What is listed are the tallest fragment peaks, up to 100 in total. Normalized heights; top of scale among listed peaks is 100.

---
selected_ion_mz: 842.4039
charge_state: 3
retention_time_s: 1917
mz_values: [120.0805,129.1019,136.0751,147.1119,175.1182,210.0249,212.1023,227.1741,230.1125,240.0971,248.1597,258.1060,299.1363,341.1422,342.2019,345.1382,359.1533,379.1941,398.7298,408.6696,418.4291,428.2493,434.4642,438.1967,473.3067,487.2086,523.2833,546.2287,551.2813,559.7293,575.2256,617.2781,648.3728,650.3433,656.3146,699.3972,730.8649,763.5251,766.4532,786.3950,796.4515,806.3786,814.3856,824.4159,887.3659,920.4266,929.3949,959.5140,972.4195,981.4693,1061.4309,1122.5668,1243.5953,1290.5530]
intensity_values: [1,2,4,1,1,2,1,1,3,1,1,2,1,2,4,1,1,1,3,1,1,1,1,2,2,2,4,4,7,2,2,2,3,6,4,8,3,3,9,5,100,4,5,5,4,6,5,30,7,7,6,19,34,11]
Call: TQDETSATQEQALYYPPENIVK
Estimated probability: 90%
Elemental formula: C110H169N27O41 | Calculated mass: 2524.1969 Da | Mass error: -2.8 ppm | Matched intensity: 57% | Observed mass: 2524.190 Da | Order not shown by the fragments: T1-Q2, E4-T5, S6-L13, P17-E18, N19-V21
Peak labels: 129.1019 -> y1-H2O | 136.0751 -> imm. Y | 147.1119 -> y1 | 212.1023 -> b2-H2O | 230.1125 -> b2 | 240.0971 -> int(QE-H2O) | 258.1060 -> int(QE) | 341.1422 -> int(PEN) | 345.1382 -> b3 | 359.1533 -> int(TQE) | 398.7298 -> y7^2 | 438.1967 -> int(PPEN) | 473.3067 -> y4 | 487.2086 -> int(TQEQ) | 551.2813 -> int(PPENI) | 575.2256 -> b5 | 650.3433 -> int(PPENIV) | 699.3972 -> y6 | 796.4515 -> y7 | 959.5140 -> y8 | 1122.5668 -> y9

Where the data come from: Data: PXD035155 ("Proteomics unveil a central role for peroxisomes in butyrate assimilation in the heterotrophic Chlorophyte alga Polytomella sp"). Material from Polytomella sp. SAG 198.80 was analysed. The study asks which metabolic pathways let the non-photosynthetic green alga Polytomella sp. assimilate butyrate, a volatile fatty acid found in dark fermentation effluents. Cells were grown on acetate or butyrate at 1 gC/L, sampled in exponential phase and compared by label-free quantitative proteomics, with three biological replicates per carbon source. The sample: strain: SAG 198.80; material: cells; medium: HBP medium with butyrate (1 gC/L); time: exponential growth phase. The protein sample was treated with trypsin for digestion. Instrument: Q Exactive HF.